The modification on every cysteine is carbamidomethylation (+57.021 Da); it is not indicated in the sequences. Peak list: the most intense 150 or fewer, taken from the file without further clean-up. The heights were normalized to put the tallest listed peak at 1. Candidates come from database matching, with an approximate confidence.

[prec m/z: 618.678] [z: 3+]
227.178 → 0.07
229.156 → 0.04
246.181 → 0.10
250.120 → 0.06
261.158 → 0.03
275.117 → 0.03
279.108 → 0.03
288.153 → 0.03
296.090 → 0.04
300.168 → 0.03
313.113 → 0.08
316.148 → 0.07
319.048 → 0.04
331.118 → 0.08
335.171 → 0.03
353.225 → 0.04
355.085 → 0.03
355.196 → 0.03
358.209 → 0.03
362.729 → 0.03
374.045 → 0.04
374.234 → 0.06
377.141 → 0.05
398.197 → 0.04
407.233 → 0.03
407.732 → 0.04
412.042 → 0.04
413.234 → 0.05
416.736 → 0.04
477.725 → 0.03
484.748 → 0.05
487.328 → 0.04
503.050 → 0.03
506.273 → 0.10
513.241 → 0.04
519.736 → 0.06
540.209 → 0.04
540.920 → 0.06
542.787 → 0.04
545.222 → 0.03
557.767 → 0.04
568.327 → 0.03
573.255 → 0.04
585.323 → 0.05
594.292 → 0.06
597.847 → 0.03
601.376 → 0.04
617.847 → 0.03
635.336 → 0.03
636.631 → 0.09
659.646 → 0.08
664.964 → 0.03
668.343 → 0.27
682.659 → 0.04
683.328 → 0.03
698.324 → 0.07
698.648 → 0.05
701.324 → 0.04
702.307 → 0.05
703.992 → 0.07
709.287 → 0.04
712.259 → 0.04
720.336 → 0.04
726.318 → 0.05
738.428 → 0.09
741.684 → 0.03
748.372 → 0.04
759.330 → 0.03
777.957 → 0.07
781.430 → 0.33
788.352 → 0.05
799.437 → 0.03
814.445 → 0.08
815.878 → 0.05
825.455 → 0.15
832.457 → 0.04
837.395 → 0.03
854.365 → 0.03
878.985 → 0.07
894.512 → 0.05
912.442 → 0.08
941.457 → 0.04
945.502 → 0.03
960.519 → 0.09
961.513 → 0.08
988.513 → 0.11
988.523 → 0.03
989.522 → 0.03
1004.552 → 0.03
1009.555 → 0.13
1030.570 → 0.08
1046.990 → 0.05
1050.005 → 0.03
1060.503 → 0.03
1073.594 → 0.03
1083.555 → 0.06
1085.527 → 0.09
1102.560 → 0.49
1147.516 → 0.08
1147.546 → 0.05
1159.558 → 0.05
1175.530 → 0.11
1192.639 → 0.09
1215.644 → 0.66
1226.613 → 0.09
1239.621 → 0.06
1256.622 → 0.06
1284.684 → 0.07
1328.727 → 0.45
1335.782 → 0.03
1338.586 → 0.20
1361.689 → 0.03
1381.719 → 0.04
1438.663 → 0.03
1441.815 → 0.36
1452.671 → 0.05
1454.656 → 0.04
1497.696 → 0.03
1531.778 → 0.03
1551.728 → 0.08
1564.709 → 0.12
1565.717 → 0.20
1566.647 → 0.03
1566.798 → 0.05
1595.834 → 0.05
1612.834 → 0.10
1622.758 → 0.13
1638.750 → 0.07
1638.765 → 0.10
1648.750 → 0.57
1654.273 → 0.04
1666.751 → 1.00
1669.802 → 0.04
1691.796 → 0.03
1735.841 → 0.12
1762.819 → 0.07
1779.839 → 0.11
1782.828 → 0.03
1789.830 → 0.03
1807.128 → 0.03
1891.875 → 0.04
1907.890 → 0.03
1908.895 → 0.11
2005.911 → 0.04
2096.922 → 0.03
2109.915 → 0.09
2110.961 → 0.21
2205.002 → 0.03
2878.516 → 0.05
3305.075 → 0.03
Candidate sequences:
1. LKPTQYTQLLYMLNK - 90%
Molecular formula: C86H140N20O23S
Backbone bonds with an ion: 7 of 14
Organism: Saccharomyces cerevisiae
Measured neutral mass: 1853.012 Da
Residues the ladder does not order: L1-K2, P3-T7, Y11-M12, N14-K15
Matched peaks: y2 at 261.158, y3 at 374.234, b7-H2O 2+ at 407.732, b7 2+ at 416.736, b10-NH3 2+ at 585.323, y10-NH3 2+ at 635.336, y5 at 668.343, y6 at 781.430, b7-H2O at 814.445, b7 at 832.457, y7 at 894.512, b8 at 960.519, b9 at 1073.594, y13-NH3 at 1595.834, y13 at 1612.834

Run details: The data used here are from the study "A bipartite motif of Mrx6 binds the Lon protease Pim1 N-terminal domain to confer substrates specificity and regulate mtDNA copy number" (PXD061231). Derived from Saccharomyces cerevisiae. The digesting enzyme was trypsin. Spectrometer: impact II. The software merged each recognised isotope cluster into one peak at charge 1.